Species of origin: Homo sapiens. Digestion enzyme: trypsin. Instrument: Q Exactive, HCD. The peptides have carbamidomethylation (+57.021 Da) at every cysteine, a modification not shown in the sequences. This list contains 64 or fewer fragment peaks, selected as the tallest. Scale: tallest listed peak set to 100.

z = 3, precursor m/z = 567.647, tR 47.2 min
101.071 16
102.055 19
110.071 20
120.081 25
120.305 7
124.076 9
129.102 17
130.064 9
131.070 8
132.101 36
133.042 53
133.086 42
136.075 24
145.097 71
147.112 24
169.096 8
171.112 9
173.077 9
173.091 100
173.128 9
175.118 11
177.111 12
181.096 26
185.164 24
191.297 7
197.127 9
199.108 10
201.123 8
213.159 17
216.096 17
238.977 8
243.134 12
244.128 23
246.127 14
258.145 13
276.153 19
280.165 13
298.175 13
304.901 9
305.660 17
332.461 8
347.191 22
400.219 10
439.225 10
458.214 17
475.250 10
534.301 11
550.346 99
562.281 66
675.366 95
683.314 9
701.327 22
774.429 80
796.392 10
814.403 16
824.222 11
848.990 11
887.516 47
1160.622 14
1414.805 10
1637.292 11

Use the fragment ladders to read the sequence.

With a charge of 3+, the precursor at m/z 567.647 amounts to 1699.919 Da as a neutral molecule.

y ladder, starting at 19.018 for water plus a proton, read from the C-terminus:
y1 147.112: +128.094 = K
y2 276.153: +129.041 = E
y3 347.191: +71.038 = A
y4 475.250: +128.059 = Q
y5 562.281: +87.031 = S
y6 675.366: +113.085 = L/I
y7 774.429: +99.063 = V
y8 887.516: +113.087 = L/I
y10 1160.622: +273.106 = a gap that could be C(+57.02) + L/I, or S + W
Gap from the last y ion to MH+: 540.30 = a gap (residues unknown)

The b-ion series, read from the N-terminus, with a start of 1.007 (one proton):
b2 173.091: +172.084 = a gap that could be A + T
b3 244.128: +71.037 = A
b? 701.327: +457.199 = a gap (residues unknown)
b? 814.403: +113.076 = L/I

The complement of y 1160.622 lies 297.18 from b 244.128: a gap (residues unknown)
The complement of y 1160.622 lies 160.02 from b 701.327: C(+57.02)

Reading, N- to C-terminus: {172.084}A{297.18}CLLVLSQAEK (unresolved stretches are given as masses). L = Leu or Ile.

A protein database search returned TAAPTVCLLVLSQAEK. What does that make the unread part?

172.084 = TA (calculated 172.085)
297.18 = PTV (calculated 297.169)
Total: 1699.918 Da calculated, 1699.919 Da from the precursor.

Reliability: 99%
Peaks accounted for:
mz,ion
101.071,immonium Q
102.055,immonium E
129.102,y1-H2O
133.042,immonium C(cam)
145.097,a2
147.112,y1
169.096,int. AP
171.112,int. PT-CO
173.091,b2
173.128,int. TV-CO
181.096,int. PT-H2O
185.164,int. LV-CO
199.108,int. PT
201.123,int. TV
213.159,int. LV
216.096,int. SQ
244.128,b3
258.145,y2-H2O
276.153,y2
280.165,int. PTV-H2O
298.175,int. PTV
347.191,y3
400.219,int. LSQA
475.250,y4
562.281,y5
675.366,y6
683.314,b7-H2O
701.327,b7
774.429,y7
796.392,b8-H2O
814.403,b8
887.516,y8
1160.622,y10